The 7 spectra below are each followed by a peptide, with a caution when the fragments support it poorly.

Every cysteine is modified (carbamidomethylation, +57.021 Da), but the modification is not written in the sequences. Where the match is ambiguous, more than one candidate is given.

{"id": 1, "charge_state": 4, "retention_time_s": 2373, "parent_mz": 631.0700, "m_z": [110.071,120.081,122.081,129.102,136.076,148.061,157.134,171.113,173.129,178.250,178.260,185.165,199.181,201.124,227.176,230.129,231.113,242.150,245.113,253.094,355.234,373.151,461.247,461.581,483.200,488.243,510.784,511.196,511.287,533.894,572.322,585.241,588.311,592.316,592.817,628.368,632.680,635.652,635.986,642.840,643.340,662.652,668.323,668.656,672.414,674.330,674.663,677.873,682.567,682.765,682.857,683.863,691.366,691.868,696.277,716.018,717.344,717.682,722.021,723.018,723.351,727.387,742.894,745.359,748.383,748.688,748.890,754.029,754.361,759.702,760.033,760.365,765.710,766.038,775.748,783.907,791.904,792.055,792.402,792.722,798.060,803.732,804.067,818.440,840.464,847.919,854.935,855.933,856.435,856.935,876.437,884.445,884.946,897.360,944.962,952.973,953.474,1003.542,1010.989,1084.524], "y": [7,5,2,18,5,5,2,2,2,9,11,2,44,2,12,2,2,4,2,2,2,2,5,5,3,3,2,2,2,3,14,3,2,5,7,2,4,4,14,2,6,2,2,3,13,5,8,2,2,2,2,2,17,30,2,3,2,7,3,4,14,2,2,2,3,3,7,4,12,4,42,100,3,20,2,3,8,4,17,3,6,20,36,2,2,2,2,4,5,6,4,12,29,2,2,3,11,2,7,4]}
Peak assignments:
- imm. H, 110.07
- imm. F, 120.08
- imm. Y, 136.08
- a2, 199.18
- b2, 227.18
- b3, 355.23
- y11^3+, 461.25
- y11^3+ 13C, 461.58
- y8^2+, 510.78
- y8^2+ 13C, 511.29
- y5, 588.31
- y9^2+, 592.32
- y9^2+ 13C, 592.82
- y16^3+, 635.65
- y10^2+, 642.84
- y11-NH3^2+, 682.86
- y11^2+, 691.37
- y18^3+, 723.02
- y6-NH3, 727.39
- y12^2+, 748.38
- y19^3+, 765.71
- y13^2+, 791.90
- y7-NH3, 840.46
- y14^2+, 855.93
- y14^2+ 13C, 856.44
- y14^2+ 13C2, 856.94
- y15^2+, 884.45
- y16^2+, 952.97
- y8-NH3, 1003.54
Top candidate: LLQFDHGQSNPTYYIRLANRD (99%)

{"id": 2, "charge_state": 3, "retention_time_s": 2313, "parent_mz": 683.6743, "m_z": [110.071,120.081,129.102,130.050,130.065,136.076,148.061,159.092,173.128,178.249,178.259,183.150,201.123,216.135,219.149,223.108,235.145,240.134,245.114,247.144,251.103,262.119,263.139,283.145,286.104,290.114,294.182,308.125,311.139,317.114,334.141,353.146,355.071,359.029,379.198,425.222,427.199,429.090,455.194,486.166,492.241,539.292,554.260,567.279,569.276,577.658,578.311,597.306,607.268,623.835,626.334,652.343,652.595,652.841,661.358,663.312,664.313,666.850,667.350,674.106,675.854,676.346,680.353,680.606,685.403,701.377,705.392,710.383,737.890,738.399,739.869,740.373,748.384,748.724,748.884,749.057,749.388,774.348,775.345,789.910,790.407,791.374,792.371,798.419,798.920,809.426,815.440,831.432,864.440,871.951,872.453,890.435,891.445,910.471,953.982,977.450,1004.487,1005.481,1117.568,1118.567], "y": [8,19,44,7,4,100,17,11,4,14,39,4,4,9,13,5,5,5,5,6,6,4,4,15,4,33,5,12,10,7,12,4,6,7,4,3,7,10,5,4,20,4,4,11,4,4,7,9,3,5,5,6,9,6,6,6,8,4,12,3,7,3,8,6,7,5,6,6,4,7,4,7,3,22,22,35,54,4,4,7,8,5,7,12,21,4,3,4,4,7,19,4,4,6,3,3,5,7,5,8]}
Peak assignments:
- imm. F, 120.08
- y1-H2O, 130.05
- imm. Y, 136.08
- y1, 148.06
- imm. W, 159.09
- b3-H2O, 290.11
- b3, 308.13
- y2, 334.14
- internal-YSK, 379.20
- a4, 427.20
- b4, 455.19
- b5, 554.26
- y5, 663.31
- y11^2+, 666.85
- y12-NH3^2+, 739.87
- y12^2+, 748.38
- b13-NH3^2+, 749.39
- y6-NH3, 774.35
- y6, 791.37
- y7, 890.44
- y7 13C, 891.45
- y8, 1004.49
- y9, 1117.57
Top candidate: GSYFVYSKLNVQKSNWE (99%)

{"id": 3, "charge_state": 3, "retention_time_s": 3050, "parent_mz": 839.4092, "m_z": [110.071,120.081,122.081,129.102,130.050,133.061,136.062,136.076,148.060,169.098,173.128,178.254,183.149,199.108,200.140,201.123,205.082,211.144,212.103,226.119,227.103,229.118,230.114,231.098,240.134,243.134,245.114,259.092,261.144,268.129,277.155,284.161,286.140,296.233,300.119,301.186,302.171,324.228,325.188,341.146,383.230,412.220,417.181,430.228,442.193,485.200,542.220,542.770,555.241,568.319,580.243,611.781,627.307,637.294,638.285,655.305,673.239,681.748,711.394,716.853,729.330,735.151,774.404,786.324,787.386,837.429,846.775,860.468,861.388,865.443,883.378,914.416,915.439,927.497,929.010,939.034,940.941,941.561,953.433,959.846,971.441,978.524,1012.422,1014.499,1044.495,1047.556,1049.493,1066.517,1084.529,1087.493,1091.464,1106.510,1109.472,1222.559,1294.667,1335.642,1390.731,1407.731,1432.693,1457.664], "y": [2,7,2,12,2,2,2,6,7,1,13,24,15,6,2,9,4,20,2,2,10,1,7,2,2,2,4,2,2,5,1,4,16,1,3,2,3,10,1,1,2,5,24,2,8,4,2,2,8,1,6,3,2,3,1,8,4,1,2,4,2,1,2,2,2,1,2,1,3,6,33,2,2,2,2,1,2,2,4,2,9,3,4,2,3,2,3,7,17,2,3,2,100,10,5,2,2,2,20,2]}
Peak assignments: no assignments
Top candidate: none found

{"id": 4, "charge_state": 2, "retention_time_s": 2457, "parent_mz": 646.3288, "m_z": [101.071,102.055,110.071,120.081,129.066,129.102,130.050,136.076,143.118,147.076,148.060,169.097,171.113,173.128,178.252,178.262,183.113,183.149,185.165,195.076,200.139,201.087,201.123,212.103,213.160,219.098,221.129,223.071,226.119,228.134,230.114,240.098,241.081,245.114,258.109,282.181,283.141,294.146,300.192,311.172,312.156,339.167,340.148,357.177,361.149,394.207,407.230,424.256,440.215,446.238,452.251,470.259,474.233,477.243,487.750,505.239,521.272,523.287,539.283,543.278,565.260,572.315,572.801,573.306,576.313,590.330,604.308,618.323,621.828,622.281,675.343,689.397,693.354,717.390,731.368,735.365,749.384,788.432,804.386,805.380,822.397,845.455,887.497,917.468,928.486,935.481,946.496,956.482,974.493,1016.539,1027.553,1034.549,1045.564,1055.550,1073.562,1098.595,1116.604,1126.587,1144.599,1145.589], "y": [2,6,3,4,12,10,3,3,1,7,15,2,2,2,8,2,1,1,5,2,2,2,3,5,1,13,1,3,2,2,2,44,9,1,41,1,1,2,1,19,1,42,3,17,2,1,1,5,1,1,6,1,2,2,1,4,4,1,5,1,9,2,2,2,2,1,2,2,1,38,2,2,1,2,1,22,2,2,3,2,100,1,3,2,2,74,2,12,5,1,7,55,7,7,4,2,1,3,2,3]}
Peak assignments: no assignments
Top candidate: none found

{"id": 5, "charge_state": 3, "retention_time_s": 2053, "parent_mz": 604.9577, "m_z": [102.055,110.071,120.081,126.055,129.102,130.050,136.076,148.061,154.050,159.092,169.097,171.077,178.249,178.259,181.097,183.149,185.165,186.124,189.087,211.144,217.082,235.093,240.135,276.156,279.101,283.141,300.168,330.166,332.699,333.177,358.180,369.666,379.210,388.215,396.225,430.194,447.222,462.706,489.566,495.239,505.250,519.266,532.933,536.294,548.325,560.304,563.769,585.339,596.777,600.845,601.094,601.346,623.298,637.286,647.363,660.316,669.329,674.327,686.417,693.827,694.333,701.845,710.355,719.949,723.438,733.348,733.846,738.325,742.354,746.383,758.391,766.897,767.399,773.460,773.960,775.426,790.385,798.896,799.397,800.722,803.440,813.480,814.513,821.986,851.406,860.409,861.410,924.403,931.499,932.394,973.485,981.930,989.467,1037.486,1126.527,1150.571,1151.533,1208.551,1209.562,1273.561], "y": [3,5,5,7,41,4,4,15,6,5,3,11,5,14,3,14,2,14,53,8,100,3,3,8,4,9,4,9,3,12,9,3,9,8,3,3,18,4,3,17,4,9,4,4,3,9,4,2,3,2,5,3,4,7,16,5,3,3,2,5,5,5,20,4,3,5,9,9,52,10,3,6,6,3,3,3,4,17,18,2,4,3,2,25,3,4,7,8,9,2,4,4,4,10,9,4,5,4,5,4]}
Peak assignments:
- imm. E, 102.06
- imm. H, 110.07
- y1-H2O, 130.05
- y1, 148.06
- imm. W, 159.09
- internal-LP-CO, 183.15
- internal-GK, 186.12
- a2, 189.09
- internal-LP, 211.14
- b2, 217.08
- y2, 276.16
- internal-NGK, 300.17
- b3, 330.17
- y3, 333.18
- internal-PIM[Oxidation], 358.18
- y4-NH3, 430.19
- y4, 447.22
- y8^2+, 495.24
- y13^3+, 532.93
- y5, 560.30
- y9^2+, 563.77
- internal-PIM[Oxidation]HQ, 623.30
- y10^2+, 637.29
- b6-H2O, 669.33
- y11^2+, 693.83
- y11^2+ 13C, 694.33
- y12-CH4SO^2+, 710.36
- y12-H2O^2+, 733.35
- y12-NH3^2+, 733.85
- internal-PIM[Oxidation]HQD, 738.33
- y12^2+, 742.35
- y6, 746.38
- y13-CH4SO^2+, 766.90
- y13-CH4SO^2+ 13C, 767.40
- y13-NH3^2+, 790.39
- y13^2+, 798.90
- y13^2+ 13C, 799.40
- y7, 861.41
- y8, 989.47
- y9, 1126.53
- y10-CH4SO, 1209.56
- y10, 1273.56
Top candidate: SELPIM[Oxidation]HQDWLNGKE (99%)

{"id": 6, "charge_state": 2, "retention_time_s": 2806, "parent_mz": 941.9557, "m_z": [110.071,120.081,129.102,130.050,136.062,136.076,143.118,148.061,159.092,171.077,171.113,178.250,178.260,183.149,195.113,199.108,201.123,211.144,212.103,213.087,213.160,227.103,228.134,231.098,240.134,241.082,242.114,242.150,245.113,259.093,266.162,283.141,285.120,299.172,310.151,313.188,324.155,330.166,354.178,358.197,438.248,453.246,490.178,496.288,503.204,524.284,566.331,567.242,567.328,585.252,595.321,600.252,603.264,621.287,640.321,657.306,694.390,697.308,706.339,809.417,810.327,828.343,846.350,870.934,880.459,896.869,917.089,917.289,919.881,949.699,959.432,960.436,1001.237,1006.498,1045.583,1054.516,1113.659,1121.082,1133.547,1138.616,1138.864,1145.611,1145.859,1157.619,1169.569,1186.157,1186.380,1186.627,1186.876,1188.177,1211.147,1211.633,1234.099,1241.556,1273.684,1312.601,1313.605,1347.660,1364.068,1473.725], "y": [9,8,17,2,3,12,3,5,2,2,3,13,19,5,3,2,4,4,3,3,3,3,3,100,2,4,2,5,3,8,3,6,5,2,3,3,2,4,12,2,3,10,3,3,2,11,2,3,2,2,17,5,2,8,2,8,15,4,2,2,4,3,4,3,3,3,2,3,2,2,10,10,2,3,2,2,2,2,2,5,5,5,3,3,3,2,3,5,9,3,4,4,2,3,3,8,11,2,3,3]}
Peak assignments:
- b2-H2O, 171.08
- internal-PGG, 212.10
- y2-H2O, 213.09
- y2, 231.10
- b3-H2O, 242.11
- internal-AAV, 242.15
- internal-PGGA, 283.14
- internal-GAAV, 299.17
- internal-AAVA, 313.19
- y3, 330.17
- internal-PGGAA, 354.18
- internal-PGGAAV, 453.25
- b5, 490.18
- b6-H2O, 585.25
- b6, 603.26
- y10-H2O, 809.42
- b9-H2O, 828.34
- b9, 846.35
- b10, 959.43
- b10 13C, 960.44
- b14, 1241.56
- b15, 1312.60
- b15 13C, 1313.61
Top candidate: STADDLGDALPGGAAVAAVPD (90%)

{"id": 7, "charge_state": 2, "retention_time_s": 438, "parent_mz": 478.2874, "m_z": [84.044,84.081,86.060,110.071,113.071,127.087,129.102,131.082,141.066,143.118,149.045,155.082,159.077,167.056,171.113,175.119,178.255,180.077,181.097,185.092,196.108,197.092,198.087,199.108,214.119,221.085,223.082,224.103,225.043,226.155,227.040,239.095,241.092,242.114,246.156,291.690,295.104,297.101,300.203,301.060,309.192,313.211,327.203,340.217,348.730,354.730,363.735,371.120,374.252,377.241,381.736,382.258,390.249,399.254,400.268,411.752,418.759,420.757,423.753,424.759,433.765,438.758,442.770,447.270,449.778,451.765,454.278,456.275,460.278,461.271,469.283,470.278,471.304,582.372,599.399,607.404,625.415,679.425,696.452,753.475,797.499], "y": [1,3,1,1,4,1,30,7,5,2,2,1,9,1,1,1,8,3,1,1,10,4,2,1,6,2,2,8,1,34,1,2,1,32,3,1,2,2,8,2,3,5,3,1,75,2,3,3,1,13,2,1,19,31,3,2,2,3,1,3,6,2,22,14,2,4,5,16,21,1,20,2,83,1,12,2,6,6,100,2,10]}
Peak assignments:
- imm. K-NH3, 84.08
- a2, 131.08
- b2-H2O, 141.07
- b2, 159.08
- internal-TP-CO, 171.11
- internal-TP-H2O, 181.10
- internal-TP, 199.11
- internal-PK, 226.16
- b3-H2O, 242.11
- y2, 246.16
- y5-NH3^2+, 291.69
- y5^2+, 300.20
- internal-TPK-H2O, 309.19
- internal-TPK, 327.20
- y6-NH3^2+, 340.22
- y6^2+, 348.73
- y3, 374.25
- internal-PKR, 382.26
- y7-H2O^2+, 390.25
- y7^2+, 399.25
- b8-H2O^2+, 424.76
- b8^2+, 433.77
- y8^2+, 449.78
- y4-NH3, 454.28
- prec-H2O^2+, 469.28
- y4, 471.30
- y5-NH3, 582.37
- y5, 599.40
- internal-PKPKR, 607.40
- y6-NH3, 679.43
- y6, 696.45
- y7, 797.50
Top candidate: GTTPKPKRA (99%)

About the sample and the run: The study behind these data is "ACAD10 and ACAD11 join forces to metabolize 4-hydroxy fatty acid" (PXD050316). The sample was sourced from Homo sapiens. Experimental condition: material: cell lysate affinity pull-down; extract: anti-HA pull-down. The proteins had been digested by Glu-C. Run on Orbitrap Fusion Lumos, fragmented with HCD.